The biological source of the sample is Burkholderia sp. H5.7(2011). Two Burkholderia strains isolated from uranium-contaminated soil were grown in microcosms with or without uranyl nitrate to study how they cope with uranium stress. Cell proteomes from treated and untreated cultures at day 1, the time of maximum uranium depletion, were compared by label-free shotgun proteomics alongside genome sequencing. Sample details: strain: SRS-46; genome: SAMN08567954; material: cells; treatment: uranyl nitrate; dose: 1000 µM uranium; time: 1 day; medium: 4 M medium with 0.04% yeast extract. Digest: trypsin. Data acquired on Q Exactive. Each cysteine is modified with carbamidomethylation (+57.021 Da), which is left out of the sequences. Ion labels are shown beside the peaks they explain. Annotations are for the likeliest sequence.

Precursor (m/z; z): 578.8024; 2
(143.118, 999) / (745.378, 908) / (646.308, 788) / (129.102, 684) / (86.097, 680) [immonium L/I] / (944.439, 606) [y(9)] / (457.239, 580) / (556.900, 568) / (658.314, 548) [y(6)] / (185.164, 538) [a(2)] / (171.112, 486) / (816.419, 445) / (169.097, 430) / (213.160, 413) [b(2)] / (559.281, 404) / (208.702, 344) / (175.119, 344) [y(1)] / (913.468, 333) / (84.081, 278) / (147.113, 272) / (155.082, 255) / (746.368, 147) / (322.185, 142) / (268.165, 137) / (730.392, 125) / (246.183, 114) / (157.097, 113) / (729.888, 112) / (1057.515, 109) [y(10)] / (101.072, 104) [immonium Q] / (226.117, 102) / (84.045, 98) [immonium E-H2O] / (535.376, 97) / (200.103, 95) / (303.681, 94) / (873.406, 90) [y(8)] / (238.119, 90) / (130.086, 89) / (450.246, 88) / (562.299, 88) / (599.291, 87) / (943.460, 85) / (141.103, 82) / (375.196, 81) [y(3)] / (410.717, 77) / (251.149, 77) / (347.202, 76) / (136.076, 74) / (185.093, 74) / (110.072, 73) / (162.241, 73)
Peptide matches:
  VLAQSPADAER (very high, 99%)
Modified residues: none
Calculated monoisotopic mass: 1155.5884 Da
Precursor error: +1.6 ppm
Explained intensity: 26%
Cleavages seen: 6 of 10
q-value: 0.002
Order taken from the database: Q4-S5, P6-D8, A9-E10